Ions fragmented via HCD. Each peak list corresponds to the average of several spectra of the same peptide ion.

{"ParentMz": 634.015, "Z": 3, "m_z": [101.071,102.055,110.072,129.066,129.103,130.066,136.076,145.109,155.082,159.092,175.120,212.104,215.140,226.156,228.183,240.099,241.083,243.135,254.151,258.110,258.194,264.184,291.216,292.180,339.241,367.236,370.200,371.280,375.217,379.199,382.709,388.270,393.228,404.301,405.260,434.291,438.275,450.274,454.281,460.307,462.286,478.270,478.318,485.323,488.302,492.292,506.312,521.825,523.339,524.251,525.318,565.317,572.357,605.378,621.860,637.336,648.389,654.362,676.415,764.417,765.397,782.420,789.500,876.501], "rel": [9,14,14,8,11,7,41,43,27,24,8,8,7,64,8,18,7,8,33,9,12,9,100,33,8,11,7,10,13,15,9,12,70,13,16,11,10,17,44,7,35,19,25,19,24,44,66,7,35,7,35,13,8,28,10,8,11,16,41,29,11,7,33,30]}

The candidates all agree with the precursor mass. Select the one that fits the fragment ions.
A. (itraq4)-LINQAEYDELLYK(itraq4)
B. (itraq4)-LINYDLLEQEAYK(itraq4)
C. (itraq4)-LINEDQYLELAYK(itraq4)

Choice B ((itraq4)-LINYDLLEQEAYK(itraq4)).

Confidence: 0.99
Marked peaks: Imm-Q (101.071); Imm-E (102.055); Imm-Y (136.076); tag ion (145.109); b1 (258.194); y1 (291.216); b2 (371.280); y5-H2O^2+ (382.709); y2 (454.281); b3 (485.323); y3 (525.318); y4-NH3 (637.336); b4 (648.389); y4 (654.362); y5-H2O (764.417); y5 (782.420); b6 (876.501)